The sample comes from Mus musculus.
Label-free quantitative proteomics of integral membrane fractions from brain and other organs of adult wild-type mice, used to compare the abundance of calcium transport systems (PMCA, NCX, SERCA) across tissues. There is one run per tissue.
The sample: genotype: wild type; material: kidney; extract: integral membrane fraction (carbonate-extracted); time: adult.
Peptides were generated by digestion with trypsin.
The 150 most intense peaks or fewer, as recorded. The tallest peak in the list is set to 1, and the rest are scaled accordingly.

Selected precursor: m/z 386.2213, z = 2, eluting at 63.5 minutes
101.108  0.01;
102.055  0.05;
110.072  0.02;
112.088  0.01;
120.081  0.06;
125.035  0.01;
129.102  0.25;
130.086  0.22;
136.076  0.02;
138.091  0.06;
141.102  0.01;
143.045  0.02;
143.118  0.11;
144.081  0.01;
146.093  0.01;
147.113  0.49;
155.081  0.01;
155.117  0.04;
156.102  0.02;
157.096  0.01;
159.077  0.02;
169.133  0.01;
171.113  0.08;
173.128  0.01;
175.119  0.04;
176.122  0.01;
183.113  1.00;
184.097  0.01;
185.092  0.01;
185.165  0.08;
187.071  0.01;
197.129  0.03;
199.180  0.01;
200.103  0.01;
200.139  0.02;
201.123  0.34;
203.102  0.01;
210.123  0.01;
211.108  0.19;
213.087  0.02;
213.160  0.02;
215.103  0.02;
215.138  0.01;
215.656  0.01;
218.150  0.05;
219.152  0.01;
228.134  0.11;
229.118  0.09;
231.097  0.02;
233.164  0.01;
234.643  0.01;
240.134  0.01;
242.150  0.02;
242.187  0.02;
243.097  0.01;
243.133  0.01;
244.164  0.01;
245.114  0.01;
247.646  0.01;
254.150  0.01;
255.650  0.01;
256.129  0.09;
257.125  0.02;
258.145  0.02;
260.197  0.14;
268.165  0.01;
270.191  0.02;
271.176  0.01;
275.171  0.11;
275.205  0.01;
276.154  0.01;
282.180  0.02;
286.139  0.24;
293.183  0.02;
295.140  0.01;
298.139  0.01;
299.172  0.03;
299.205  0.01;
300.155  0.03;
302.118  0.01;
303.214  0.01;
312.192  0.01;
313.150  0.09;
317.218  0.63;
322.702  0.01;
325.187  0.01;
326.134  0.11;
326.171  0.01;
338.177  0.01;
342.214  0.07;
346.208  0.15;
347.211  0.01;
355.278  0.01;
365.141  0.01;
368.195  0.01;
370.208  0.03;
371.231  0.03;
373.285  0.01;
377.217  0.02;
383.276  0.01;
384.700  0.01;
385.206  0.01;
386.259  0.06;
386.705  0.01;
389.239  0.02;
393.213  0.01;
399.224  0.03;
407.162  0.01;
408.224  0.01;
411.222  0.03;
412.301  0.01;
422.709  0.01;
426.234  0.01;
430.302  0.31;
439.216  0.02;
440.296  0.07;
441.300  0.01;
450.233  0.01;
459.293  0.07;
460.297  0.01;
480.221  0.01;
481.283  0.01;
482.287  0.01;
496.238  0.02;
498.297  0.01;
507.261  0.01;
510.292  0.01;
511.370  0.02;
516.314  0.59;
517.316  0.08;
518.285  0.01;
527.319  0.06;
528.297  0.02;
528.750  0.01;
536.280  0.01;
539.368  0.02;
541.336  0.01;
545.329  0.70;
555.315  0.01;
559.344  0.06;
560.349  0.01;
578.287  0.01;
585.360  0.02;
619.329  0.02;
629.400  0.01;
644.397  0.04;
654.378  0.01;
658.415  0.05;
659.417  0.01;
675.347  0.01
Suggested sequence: (+27.99)-GGLGLAGAK
Posterior probability: 85%
Next best: anything else, probability 15%
Mods: formylation on the N-terminus; Chemical formula: C33H58N10O11; Theoretical neutral mass: 770.4287 Da; Backbone bonds with an ion: 7 of 8; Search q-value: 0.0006; Source protein: Cytochrome b-c1 complex subunit 2, mitochondrial (Uqcrc2, Q9DB77); Species: Mus musculus; Residues the ladder does not order: G1-G2
Peak annotations:
  516.31 y6
  147.11 y1
  201.12 y2-NH3
  129.10 y1-H2O
  130.09 y1-NH3
  346.21 y4
  275.17 y3
  228.13 a3
  256.13 b3
  313.15 b4
  517.32 y6 iso1
  459.29 y5
  218.15 y2
  299.17 internal GLAG
  143.05 b2
  377.22 precursor-H2O²⁺
  242.15 internal GLA
  258.15 y3-NH3
  200.14 y2-H2O
  347.21 y4 iso1
  629.40 y7
  295.14 b4-H2O
  125.04 b2-H2O
  426.23 b5
  101.11 imm(K)
  536.28 b7-H2O
  460.30 y5 iso1
  200.10 internal AGA
  219.15 y2 iso1
  408.22 b5-H2O